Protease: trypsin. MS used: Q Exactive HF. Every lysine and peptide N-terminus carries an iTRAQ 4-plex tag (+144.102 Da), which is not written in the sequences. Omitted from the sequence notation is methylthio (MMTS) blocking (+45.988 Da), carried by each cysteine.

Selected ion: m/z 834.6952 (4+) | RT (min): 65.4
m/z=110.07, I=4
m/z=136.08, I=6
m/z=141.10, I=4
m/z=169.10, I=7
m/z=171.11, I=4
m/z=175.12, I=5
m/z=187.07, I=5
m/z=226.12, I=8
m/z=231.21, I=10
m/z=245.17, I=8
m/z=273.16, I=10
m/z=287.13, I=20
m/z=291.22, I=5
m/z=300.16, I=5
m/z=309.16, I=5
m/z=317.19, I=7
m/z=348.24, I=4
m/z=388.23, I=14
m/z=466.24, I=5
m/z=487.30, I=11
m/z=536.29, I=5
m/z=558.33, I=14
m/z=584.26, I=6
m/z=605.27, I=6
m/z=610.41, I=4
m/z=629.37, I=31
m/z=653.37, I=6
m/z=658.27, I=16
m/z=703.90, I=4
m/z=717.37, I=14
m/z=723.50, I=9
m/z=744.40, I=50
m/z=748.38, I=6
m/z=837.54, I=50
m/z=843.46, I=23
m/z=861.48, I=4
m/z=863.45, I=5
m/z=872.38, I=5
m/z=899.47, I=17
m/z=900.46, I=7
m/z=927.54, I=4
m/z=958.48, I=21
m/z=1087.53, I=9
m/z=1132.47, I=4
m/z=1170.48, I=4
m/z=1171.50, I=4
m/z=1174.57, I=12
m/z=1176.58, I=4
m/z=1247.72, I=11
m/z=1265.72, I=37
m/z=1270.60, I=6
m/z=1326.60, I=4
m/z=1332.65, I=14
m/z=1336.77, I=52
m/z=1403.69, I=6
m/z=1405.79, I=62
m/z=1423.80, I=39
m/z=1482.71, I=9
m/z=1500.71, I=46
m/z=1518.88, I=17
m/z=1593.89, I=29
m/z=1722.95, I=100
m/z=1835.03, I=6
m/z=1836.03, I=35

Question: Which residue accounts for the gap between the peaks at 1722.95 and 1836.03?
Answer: The peaks are 113.08 apart, matching leucine or isoleucine (L/I) with residue mass 113.08.

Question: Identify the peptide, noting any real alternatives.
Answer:
* RLPVINPTTEASIGEIPAGTSEDVDAAVAAAR | high, 99%

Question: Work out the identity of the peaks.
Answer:
141.10: internal PA-28
169.10: internal PA
171.11: internal IG
175.12: y1
187.07: internal GE
226.12: internal PAG
317.19: y3
388.23: y4
487.30: y5
558.33: y6
610.41: b4
629.37: y7
703.90: b12-17^2+
723.50: b5
744.40: y8
837.54: b6
843.46: y9
958.48: y10
1087.53: y11
1174.57: y12
1247.72: b10-18
1265.72: b10
1332.65: y14
1336.77: b11
1403.69: y15
1405.79: b12-18
1423.80: b12
1482.71: y16-18
1500.71: y16
1518.88: b13-18
1593.89: b14
1722.95: b15
1836.03: b16

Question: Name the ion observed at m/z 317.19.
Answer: The identity of the m/z 317.19 peak is y3: the last 3 residues (AAR), charge 1+.